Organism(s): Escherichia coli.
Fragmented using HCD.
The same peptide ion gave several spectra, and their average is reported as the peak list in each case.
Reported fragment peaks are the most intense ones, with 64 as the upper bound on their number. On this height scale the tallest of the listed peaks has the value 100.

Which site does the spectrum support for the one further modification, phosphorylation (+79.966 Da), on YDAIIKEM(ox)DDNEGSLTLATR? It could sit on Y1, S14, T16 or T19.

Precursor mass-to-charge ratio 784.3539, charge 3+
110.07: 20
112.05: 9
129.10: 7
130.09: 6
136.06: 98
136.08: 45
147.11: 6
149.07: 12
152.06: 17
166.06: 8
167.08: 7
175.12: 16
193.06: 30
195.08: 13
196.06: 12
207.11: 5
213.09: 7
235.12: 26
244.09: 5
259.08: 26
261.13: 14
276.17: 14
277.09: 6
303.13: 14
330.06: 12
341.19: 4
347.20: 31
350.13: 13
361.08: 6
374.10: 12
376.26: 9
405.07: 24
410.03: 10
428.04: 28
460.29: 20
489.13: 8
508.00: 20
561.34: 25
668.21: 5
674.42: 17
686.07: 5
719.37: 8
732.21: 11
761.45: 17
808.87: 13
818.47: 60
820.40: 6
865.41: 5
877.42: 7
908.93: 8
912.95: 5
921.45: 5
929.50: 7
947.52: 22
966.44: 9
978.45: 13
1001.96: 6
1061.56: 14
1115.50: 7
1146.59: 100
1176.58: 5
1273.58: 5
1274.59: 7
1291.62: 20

Checked against y8 at 818.47, y9 at 947.52 and y12 at 1291.62: Y1 fits, no fit for S14. ion(s): y5 at 561.34, y8 at 818.47 and y9 at 947.52 | fits: Y1 | does not fit: T16. The evidence from y3 at 347.20, y5 at 561.34 and y8 at 818.47 fits Y1 and not T19. The peptide is Y(ph)DAIIKEM(ox)DDNEGSLTLATR; the site is Y1.

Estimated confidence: confident
Ion assignments: 818.47 is y8, 136.08 is Y immonium, 347.20 is y3, 561.34 is y5, 947.52 is y9, 1291.62 is y12, 460.29 is y4, 761.45 is y7, 674.42 is y6, 175.12 is y1, 1061.56 is y10, 276.17 is y2, 1274.59 is y12-NH3, 929.50 is y9-H2O, 1176.58 is y11